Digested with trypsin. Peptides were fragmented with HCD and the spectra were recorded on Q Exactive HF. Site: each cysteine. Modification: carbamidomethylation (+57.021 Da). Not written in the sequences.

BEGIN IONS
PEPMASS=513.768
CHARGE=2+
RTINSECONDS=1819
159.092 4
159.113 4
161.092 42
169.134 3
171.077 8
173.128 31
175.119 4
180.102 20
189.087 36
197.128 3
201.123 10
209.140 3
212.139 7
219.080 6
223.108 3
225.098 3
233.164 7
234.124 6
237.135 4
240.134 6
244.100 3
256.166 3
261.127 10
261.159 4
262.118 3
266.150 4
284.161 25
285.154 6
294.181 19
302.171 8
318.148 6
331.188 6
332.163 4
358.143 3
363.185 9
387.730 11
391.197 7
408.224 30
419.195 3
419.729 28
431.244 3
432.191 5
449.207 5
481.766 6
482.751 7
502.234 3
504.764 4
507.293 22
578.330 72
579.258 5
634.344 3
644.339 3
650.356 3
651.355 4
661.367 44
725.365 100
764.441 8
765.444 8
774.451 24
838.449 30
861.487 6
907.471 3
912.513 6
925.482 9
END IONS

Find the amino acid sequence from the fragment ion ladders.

A precursor at m/z 513.768 with charge 2+ means a neutral mass of 1025.521 Da.

y series, C-terminal end first, starting from the mass of water plus a proton (19.018):
y2 294.181: +275.163 = a gap that fits F + K (order open)
y3 408.224: +114.043 = N
y4 507.293: +99.069 = V
y5 578.330: +71.037 = A
y6 725.365: +147.035 = M(+15.99)
y7 838.449: +113.084 = L/I
y8 925.482: +87.033 = S
How far from the last y ion to MH+? 101.05 = T

Reading from the N-terminal end, the b series starts at a proton (1.007):
b2 189.087: +188.080 = a gap that fits G + M, or S + T (order open)
b3 302.171: +113.084 = L/I
b4 449.207: +147.036 = M(+15.99)

Reading, N- to C-terminus: TSLM(ox)AVN[gap 275.163] (unresolved stretches are given as masses). Read L as L or I.

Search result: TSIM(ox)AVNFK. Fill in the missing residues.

275.163 = FK (calculated 275.163)
Peptide mass: 1025.522 Da (calculated).

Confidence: 99%
What each peak is:
161.092 a2
171.077 b2-18
173.128 internal SI-28
189.087 b2
201.123 internal SI
219.080 internal M(ox)A
234.124 internal NF-28
261.127 internal IM(ox)
262.118 internal NF
284.161 b3-18
285.154 internal AVN
294.181 y2
302.171 b3
318.148 internal M(ox)AV
331.188 y6-64^2+
332.163 internal IM(ox)A
363.185 y6^2+
387.730 y7-64^2+
391.197 y3-17
408.224 y3
419.195 internal SIM(ox)A
419.729 y7^2+
432.191 internal M(ox)AVN
449.207 b4
481.766 parent-64^2+
502.234 b5-18
504.764 parent-18^2+
507.293 y4
578.330 y5
661.367 y6-64
725.365 y6
774.451 y7-64
838.449 y7
861.487 y8-64
907.471 y8-18
925.482 y8